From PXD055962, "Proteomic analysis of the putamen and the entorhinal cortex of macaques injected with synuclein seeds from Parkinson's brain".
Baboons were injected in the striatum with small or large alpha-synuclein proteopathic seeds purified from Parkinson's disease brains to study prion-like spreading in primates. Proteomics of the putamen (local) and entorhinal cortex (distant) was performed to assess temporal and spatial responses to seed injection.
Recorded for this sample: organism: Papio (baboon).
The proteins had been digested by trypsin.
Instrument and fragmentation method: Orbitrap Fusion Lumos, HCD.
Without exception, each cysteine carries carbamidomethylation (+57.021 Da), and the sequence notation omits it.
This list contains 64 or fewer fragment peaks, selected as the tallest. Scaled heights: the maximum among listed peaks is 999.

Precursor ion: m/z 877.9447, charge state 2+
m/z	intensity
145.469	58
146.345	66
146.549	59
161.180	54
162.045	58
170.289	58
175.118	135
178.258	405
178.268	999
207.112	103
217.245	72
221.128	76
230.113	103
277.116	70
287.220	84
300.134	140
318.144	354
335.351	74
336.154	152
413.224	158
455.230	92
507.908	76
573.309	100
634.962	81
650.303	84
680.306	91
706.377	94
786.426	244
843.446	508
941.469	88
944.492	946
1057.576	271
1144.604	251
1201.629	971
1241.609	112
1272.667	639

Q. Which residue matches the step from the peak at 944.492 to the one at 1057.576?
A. Observed difference: 113.084. Matching residue: leucine or isoleucine (L/I). Residue mass: 113.084.

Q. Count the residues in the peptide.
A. 16 residues in total.

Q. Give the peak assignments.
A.
175.118,y1 +R
413.224,y3 +TH
786.426,y6 +PLY
843.446,y7 +G
944.492,y8 +T
1057.576,y9 +I
1144.604,y10 +S
1201.629,y11 +G
1272.667,y12 +A
336.154,b3 +FST
318.144,b3-H2O
680.306,b7-H2O
207.112,a2

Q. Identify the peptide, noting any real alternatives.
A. FSTFAGSITGPLYTHR, 0.99

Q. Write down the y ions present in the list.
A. y1, y3, y6, y7, y8, y9, y10, y11 and y12.

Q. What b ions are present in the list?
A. b3.

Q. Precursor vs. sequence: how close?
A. By calculation the m/z is 877.9467, which means an error of -2.2 ppm.

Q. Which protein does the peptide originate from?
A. Neurofilament medium polypeptide (NEFM, A0A2I3LY52, Papio anubis), residues 412 to 427.